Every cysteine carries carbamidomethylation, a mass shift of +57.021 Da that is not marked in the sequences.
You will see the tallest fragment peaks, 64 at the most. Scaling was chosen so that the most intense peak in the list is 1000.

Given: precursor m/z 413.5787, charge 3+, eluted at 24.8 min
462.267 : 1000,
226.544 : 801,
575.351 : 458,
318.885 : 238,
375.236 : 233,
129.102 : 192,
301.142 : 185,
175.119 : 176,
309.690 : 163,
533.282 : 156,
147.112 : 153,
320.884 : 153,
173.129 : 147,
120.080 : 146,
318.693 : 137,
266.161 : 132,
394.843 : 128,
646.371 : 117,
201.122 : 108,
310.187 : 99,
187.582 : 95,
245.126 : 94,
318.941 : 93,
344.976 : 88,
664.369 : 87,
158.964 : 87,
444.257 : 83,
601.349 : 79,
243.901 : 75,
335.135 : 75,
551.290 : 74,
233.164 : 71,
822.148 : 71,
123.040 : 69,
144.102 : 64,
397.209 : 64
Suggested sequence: KHTPSILSLSR
Confidence: almost certain
Modifications: none | Precursor error: +0.0 ppm | Residues whose order the peaks leave open: K1-H2, T3-S5, L9-S10
Annotated peaks: 175.119 y1 | 375.236 y3 | 462.267 y4 | 575.351 y5 | 266.161 b2 | 551.290 b5 | 664.369 b6 | 245.126 y2-NH3 | 444.257 y4-H2O | 533.282 b5-H2O | 646.371 b6-H2O | 173.129 internal-SI-CO | 201.122 internal-SI

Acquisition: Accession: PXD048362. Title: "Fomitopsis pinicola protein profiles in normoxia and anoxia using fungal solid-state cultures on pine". This one is from Fomitopsis pinicola. Cleavage enzyme: trypsin. The data come from Orbitrap Exploris 480.